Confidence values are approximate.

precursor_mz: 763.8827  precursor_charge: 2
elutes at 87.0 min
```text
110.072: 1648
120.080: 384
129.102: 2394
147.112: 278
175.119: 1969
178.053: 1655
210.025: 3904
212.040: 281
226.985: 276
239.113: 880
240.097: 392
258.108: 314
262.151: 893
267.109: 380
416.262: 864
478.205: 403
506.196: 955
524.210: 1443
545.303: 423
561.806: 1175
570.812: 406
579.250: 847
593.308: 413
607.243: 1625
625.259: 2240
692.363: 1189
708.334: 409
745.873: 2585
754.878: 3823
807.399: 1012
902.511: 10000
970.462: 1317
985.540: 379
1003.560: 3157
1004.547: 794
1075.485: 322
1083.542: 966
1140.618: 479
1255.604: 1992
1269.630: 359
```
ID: EQEHTPLFELQR, tentative / EQEHTPLFEIQR, tentative
These differ only by I and L, which have the same mass.
Observed mass: 1525.751 Da
Peak identities for the leading candidate:
m/z 175.12: y1
m/z 416.26: y3
m/z 545.30: y4
m/z 902.51: y7
m/z 1003.56: y8
m/z 1140.62: y9
m/z 570.81: y9^2
m/z 258.11: b2
m/z 524.21: b4
m/z 625.26: b5
m/z 985.54: y8-H2O
m/z 561.81: y9-H2O^2
m/z 240.10: b2-H2O
m/z 506.20: b4-H2O
m/z 607.24: b5-H2O
m/z 754.88: p-H2O^2
m/z 239.11: internal-HT
m/z 267.11: internal-EH
m/z 110.07: imm. H
m/z 120.08: imm. F

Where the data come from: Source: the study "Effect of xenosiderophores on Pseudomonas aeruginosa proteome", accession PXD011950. The sample was sourced from Pseudomonas aeruginosa PAO1. Cells lysed by sonication; protein precipitated with ammonium acetate in methanol, reduced, alkylated and digested with trypsin; nanoLC-MS/MS on an EASY-nLC 1000 with a Q Exactive Plus, label-free shotgun proteomics. Conditions of this sample: strain: PAO1; material: cell lysate; medium: iron-starvation medium. The proteins underwent trypsin digestion.